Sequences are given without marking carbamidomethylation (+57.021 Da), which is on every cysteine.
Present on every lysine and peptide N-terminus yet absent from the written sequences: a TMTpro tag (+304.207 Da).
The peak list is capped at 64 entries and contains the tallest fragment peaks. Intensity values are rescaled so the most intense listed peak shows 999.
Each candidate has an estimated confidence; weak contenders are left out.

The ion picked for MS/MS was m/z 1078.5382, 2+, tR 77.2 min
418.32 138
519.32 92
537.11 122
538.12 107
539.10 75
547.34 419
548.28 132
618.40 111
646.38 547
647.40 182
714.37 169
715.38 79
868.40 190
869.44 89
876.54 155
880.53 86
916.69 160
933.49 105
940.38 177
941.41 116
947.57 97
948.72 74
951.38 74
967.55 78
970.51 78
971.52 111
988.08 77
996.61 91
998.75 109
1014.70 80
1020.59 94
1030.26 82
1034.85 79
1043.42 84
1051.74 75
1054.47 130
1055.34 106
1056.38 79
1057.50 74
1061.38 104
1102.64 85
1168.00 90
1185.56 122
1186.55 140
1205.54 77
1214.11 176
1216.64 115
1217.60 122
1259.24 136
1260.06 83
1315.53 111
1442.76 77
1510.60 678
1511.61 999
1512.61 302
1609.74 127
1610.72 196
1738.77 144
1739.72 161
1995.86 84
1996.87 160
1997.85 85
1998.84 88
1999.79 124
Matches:
* LEVPVEMNPEGYMTSR (prob. 0.90)
Formula: C87[13C]7H151N21[15N]2O30S2
Calculated monoisotopic mass: 2155.0614 Da
Mass error: +0.2 ppm
Share of listed intensity explained: 41%
Bond coverage: 7 of 15
Source protein: Basal cell adhesion molecule (BCAM, P50895)
Position in protein: 192-207
Taxon: Homo sapiens
Neutral mass: 2155.062 Da
Order not fixed by the main ion series: P4-E6, P9-E10, G11-R16
Annotated peaks:
418.32 138 b1
519.32 92 a2
537.11 122 unknown
538.12 107 unknown
539.10 75 unknown
547.34 419 b2
548.28 132 b2 iso1
618.40 111 a3
646.38 547 b3
647.40 182 b3 iso1
714.37 169 y6
715.38 79 unknown
868.40 190 unknown
869.44 89 unknown
876.54 155 unknown
880.53 86 unknown
916.69 160 unknown
933.49 105 unknown
940.38 177 y8
941.41 116 y8 iso1
947.57 97 unknown
948.72 74 unknown
951.38 74 unknown
967.55 78 unknown
970.51 78 unknown
971.52 111 b6
988.08 77 unknown
996.61 91 unknown
998.75 109 unknown
1014.70 80 unknown
1020.59 94 unknown
1030.26 82 unknown
1034.85 79 unknown
1043.42 84 unknown
1051.74 75 unknown
1054.47 130 y9
1055.34 106 y9 iso1
1056.38 79 unknown
1057.50 74 unknown
1061.38 104 unknown
1102.64 85 b7
1168.00 90 unknown
1185.56 122 y10
1186.55 140 unknown
1205.54 77 unknown
1214.11 176 unknown
1216.64 115 b8
1217.60 122 unknown
1259.24 136 unknown
1260.06 83 unknown
1315.53 111 unknown
1442.76 77 b10
1510.60 678 y13
1511.61 999 unknown
1512.61 302 unknown
1609.74 127 y14
1610.72 196 unknown
1738.77 144 y15
1739.72 161 y15 iso1
1995.86 84 unknown
1996.87 160 unknown
1997.85 85 unknown
1998.84 88 unknown
1999.79 124 unknown

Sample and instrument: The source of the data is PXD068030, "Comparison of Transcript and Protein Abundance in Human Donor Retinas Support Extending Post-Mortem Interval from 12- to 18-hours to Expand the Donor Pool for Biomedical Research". The sample analysed here came from Homo sapiens. Experimental condition: material: retina (macular punch inferior to fovea); mixed in multiplex: post-mortem interval 12 h and 18 h, 7 donors; fraction: high pH fraction 22% acetonitrile. Digestion enzyme: trypsin. Instrument: Orbitrap Eclipse; fragmentation: CID. The fragment scans are low resolution (about ±0.5 m/z).